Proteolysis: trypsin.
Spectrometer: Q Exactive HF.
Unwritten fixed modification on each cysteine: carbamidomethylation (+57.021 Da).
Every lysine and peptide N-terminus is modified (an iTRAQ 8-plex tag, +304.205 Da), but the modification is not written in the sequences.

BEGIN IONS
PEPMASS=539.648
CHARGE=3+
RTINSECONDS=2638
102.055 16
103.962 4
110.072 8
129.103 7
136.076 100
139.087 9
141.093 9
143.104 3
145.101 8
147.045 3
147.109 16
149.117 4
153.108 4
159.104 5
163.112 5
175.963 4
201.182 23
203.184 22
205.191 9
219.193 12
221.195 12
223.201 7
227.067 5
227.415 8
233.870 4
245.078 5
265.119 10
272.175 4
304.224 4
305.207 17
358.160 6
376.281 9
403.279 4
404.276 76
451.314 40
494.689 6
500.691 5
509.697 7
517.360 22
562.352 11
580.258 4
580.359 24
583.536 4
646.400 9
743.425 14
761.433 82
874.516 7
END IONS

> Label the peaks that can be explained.
136.076 -> imm. Y; 761.433 -> b4; 404.276 -> b1; 451.314 -> y1; 580.359 -> y2; 517.360 -> b2; 102.055 -> imm. E; 743.425 -> y3; 562.352 -> y2-H2O; 646.400 -> b3; 376.281 -> a1; 874.516 -> b5; 358.160 -> internal IED

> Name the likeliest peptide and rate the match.
VIEDIYEK (0.99)

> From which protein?
RNA helicase aquarius (AQR, A0A452G2P2), residues 45 to 52 (shared; other genes: 4).